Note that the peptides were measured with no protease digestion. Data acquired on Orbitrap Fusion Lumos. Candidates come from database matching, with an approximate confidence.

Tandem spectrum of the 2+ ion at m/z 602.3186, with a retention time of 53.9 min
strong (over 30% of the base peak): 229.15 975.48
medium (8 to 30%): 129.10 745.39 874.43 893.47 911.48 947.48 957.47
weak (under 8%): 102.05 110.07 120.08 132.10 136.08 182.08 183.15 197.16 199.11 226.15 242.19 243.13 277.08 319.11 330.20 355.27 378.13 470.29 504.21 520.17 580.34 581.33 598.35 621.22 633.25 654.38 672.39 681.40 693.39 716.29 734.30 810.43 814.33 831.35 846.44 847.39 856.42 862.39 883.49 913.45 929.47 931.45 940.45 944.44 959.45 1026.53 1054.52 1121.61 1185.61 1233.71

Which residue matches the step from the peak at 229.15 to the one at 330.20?
Here the gap is 101.05, a match for threonine (T) with its residue mass of 101.05.

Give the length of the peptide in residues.
Residue count: 10.

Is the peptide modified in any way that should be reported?
Yes: oxidation on M6.

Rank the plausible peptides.
KLLDQM[+15.9949]ETPL, 99%

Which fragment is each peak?
229.15 → y2
975.48 → b8
957.47 → b8-H2O
911.48 → b8-CH4SO
874.43 → b7
947.48 → a8
745.39 → b6
355.27 → b3
598.35 → b5
470.29 → b4
330.20 → y3
810.43 → b7-CH4SO
846.44 → a7
378.13 → int. M[+15.9949]ET
681.40 → b6-CH4SO
277.08 → int. M[+15.9949]E
580.34 → b5-H2O
520.17 → int. DQM[+15.9949]E
1054.52 → b9-H2O
504.21 → int. LDQM[+15.9949]
242.19 → b2
581.33 → b5-NH3
102.05 → immonium E
132.10 → y1
199.11 → int. TP
831.35 → y7-H2O
944.44 → y8-H2O
856.42 → b7-H2O

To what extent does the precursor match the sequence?
The expected m/z is 602.3181, making the error +0.8 ppm.

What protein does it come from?
Cathepsin G (CTSG, P08311, Homo sapiens), residues 246 to 255.

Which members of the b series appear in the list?
b2, b3, b4, b5, b6, b7 and b8.